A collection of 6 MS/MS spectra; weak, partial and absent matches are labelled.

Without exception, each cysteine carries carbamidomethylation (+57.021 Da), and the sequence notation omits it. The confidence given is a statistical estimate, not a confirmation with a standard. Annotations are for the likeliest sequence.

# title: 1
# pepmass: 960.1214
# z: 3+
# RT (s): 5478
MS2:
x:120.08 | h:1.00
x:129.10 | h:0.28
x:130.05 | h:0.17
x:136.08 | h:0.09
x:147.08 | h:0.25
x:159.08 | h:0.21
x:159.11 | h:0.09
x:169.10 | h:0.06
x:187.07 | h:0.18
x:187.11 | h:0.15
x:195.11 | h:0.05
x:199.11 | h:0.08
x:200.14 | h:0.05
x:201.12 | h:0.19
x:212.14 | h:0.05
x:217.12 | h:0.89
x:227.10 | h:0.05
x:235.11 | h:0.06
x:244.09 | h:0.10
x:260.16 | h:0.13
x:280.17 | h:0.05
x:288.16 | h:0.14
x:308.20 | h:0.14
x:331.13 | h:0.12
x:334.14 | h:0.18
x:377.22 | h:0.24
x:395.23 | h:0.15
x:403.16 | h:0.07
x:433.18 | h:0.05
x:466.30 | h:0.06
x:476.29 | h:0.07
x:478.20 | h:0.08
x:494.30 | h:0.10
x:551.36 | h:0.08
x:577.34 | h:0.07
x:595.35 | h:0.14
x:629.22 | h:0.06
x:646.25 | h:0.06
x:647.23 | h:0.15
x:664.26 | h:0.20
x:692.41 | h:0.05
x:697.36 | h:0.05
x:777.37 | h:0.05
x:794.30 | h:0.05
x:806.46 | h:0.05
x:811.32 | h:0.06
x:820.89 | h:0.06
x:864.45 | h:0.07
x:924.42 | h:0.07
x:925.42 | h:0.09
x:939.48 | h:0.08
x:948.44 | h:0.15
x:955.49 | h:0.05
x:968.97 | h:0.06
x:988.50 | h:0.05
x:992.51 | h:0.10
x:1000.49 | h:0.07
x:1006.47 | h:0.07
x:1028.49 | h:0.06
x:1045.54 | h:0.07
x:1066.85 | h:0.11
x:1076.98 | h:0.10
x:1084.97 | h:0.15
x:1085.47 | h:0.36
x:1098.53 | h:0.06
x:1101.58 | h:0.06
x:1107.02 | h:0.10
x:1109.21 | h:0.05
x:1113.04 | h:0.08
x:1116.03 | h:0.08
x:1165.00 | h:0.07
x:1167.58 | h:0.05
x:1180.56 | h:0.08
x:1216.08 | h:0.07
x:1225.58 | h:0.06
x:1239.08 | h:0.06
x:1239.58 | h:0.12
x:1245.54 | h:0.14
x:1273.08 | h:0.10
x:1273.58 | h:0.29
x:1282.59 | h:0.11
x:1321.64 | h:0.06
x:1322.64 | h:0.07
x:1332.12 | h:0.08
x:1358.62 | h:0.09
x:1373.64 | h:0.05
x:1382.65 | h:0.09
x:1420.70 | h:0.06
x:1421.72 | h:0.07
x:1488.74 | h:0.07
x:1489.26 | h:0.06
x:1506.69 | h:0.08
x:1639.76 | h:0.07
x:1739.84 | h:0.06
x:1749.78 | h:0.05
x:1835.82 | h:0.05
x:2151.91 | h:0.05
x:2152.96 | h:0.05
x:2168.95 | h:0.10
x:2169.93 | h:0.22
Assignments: 120.08 imm F, 217.12 y2, 1085.47 b20²⁺ isotope, 1273.58 b24-NH3²⁺, 159.08 a2, 664.26 b6, 187.07 b2, 334.14 b3, 647.23 b6-NH3, 1084.97 b20²⁺, 395.23 internal PPLS, 288.16 internal SVT, 595.35 y6-H2O, 308.20 internal PPL, 331.13 internal SNE, 1273.08 b24-H2O²⁺, 494.30 internal PPLSV, 2168.95 b20, 199.11 y2-H2O, 1506.69 b15-H2O, 478.20 internal FSNE, 924.42 b8, 403.16 b4-H2O, 811.32 b7, 646.25 b6-H2O, 968.97 y19-H2O²⁺, 1373.64 b26-NH3²⁺, 2151.91 b20-NH3, 794.30 b7-NH3, 697.36 internal PGKREE, 692.41 y7-H2O
Call: DAFSNEFLGSSSPGKREEDDPPLSVTP
Probability correct: 0.90
Lower-ranked matches: none
Precursor mass error: +4.1 ppm; Protein's organism: Trichoplusia ni; Order not fixed by the main ion series: D1-A2, S4-E6, G9-D20, P21-V25, T26-P27

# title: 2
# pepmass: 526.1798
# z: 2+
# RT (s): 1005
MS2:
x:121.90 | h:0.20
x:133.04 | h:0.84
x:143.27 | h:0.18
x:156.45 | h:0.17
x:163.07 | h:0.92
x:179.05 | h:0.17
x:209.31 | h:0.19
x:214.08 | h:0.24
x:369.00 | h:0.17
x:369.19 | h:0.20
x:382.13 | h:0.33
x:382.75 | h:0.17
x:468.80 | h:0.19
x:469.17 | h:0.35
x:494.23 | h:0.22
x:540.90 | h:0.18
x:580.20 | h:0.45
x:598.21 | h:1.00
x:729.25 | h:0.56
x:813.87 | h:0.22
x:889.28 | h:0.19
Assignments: 598.21 b5, 163.07 y2, 133.04 imm C(cam), 729.25 b6, 580.20 b5-H2O, 469.17 b4, 382.13 b3, 889.28 b7
Call: DEHSEMCSG
Probability correct: 0.90
Lower-ranked matches: none
Precursor mass error: +6.4 ppm; Protein's organism: Trichoplusia ni; Order not fixed by the main ion series: D1-H3, S8-G9

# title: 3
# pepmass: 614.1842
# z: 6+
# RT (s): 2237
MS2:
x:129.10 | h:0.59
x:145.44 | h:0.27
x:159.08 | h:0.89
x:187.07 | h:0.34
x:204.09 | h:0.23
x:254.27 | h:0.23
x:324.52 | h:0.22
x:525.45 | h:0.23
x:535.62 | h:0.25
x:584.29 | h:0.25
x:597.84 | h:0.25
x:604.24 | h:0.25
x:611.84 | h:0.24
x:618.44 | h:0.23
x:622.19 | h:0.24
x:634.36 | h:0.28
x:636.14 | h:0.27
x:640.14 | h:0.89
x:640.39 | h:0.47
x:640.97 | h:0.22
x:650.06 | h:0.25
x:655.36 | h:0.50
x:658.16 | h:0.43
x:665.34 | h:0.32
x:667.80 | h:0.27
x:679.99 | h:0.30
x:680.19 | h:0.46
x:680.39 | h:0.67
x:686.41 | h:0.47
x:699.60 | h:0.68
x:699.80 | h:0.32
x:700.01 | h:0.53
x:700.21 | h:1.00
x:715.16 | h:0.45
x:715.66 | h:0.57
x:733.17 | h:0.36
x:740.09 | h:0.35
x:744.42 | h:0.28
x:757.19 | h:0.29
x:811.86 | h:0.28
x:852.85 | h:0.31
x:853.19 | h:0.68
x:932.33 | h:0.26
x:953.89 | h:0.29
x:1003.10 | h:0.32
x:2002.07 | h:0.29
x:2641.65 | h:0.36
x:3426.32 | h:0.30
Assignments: none
Call: no confident match

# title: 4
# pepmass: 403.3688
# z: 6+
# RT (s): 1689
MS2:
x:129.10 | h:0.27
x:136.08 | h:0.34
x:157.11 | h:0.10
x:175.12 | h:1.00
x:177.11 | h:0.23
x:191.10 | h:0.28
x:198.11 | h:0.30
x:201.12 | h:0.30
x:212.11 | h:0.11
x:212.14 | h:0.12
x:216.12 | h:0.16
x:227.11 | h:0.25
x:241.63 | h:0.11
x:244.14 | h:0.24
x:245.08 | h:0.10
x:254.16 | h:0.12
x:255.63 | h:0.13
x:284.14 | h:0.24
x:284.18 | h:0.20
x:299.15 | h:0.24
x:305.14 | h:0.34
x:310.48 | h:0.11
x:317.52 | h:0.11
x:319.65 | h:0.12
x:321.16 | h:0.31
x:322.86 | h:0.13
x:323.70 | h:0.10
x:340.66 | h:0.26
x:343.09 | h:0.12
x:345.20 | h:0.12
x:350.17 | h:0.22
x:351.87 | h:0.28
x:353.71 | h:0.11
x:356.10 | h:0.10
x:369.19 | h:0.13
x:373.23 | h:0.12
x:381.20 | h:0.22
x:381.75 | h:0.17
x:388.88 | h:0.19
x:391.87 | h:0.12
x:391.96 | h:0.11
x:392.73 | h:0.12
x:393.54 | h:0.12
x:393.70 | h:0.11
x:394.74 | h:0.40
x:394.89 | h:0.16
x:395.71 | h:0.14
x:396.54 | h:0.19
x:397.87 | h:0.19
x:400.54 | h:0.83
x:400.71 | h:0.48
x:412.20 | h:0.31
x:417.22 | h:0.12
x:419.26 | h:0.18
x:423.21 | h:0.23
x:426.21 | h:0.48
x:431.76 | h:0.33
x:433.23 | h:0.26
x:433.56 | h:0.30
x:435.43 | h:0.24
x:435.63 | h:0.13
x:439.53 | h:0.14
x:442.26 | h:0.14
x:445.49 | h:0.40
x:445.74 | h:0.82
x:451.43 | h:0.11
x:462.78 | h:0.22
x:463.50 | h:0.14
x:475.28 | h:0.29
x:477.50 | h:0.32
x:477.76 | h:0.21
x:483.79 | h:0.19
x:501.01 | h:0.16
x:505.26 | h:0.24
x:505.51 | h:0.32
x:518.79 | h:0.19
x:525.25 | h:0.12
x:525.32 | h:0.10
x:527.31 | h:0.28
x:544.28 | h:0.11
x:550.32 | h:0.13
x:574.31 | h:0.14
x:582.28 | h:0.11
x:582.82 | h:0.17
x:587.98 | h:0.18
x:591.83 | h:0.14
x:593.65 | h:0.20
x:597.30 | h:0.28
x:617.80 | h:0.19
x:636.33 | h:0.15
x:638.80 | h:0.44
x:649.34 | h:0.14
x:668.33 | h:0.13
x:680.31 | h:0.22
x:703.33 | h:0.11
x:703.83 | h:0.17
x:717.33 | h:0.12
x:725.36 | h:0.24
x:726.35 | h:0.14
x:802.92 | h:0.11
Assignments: none
Call: unidentified

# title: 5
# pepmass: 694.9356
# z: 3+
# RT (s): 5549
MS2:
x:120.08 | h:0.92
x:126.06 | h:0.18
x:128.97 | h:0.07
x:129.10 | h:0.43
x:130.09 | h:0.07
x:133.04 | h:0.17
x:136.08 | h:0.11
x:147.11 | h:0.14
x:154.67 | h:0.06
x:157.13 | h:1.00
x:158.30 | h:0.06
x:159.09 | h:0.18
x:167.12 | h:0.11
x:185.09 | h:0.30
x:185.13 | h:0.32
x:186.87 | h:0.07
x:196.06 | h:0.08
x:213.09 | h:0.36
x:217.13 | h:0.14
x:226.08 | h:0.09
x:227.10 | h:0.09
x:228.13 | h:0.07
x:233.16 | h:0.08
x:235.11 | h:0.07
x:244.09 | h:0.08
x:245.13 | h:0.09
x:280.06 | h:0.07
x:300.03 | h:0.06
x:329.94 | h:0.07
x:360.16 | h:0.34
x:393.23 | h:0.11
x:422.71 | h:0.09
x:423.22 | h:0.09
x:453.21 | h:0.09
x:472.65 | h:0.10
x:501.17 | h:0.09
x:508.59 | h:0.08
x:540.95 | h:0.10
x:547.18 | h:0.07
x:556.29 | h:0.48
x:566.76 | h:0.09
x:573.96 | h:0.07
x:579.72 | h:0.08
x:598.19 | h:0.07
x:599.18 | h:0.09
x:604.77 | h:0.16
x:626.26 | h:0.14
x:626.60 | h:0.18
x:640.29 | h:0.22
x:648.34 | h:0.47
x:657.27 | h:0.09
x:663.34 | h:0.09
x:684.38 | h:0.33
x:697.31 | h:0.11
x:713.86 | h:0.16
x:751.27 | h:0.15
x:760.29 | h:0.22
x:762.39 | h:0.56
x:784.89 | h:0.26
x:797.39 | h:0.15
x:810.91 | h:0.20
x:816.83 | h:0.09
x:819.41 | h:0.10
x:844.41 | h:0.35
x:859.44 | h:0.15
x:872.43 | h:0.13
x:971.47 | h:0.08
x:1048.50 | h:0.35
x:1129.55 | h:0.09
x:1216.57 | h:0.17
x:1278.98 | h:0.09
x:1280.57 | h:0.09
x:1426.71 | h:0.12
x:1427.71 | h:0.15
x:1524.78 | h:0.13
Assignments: none
Call: unassigned

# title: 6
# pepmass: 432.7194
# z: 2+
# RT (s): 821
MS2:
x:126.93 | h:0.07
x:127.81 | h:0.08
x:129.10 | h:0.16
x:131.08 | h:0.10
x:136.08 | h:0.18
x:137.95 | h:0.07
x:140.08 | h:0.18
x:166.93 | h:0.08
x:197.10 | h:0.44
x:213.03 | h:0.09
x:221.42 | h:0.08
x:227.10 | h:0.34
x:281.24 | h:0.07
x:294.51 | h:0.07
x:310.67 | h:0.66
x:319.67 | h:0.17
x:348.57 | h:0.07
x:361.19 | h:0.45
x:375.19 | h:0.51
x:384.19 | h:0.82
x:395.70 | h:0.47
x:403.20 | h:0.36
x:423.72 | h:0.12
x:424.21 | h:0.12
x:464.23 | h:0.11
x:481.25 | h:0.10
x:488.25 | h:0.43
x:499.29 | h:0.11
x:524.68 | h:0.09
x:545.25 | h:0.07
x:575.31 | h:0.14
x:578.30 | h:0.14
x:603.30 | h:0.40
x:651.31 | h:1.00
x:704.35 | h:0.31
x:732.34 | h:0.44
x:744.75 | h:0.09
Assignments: 651.31 y5, 310.67 b5²⁺, 375.19 b6²⁺, 395.70 y6-NH3²⁺, 732.34 b6-NH3, 197.10 b2-NH3, 488.25 y4, 603.30 b5-NH3, 227.10 y2-H2O, 136.08 imm Y, 423.72 p-H2O²⁺, 424.21 p-NH3²⁺, 464.23 b4
Call: GRYSREP
Probability correct: 0.98
Lower-ranked matches: none
Precursor mass error: -0.8 ppm; Protein's organism: Trichoplusia ni; Order not fixed by the main ion series: G1-R2

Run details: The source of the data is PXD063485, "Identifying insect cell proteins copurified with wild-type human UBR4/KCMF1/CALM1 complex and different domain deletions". Sample: Trichoplusia ni. Sample details: strain: High Five cells; material: purified recombinant human UBR4/KCMF1/CALM1 complex with copurified insect proteins; extract: HisTrap affinity and size-exclusion purification. Digestion: Asp-N. Instrument used: Orbitrap Exploris 480. Fragmentation used: HCD.